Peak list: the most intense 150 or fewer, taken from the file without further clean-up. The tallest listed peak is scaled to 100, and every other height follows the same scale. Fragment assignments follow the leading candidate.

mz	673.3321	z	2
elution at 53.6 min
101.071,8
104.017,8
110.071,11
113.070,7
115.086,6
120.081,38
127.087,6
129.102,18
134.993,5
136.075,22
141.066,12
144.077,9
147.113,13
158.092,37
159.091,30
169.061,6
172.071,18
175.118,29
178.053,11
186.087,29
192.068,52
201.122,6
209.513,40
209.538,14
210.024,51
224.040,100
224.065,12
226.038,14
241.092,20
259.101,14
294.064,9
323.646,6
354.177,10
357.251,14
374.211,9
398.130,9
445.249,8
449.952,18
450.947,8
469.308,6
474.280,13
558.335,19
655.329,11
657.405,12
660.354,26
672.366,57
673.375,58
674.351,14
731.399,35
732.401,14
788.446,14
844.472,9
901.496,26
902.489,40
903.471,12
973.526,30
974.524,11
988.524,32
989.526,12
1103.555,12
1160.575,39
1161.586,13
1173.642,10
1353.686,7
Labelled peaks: 175.118 = y1 +R, 474.280 = y3 +WL, 660.354 = y4 +W, 731.399 = y5 +A, 844.472 = y6 +L, 901.496 = y7 +G, 988.524 = y8 +S, 1103.555 = y9 +D, 1160.575 = y10 +G, 186.087 = b2 +NA, 169.061 = b2-NH3, 158.092 = a2, 159.091 = imm(W), 732.401 = y5 isotope, 989.526 = y8 isotope, 1161.586 = y10 isotope
Suggested sequence: NAGDSGLAWWLR (confidence 90%)
Molecular formula: C61H88N18O17
Calculated monoisotopic mass: 1344.6575 Da
Precursor mass error: -5.8 ppm
Explained intensity: 29%
Bonds covered: 9 of 11
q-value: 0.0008
Precursor neutral mass: 1344.650 Da

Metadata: Digestion protease: trypsin. Recorded on Q Exactive HF.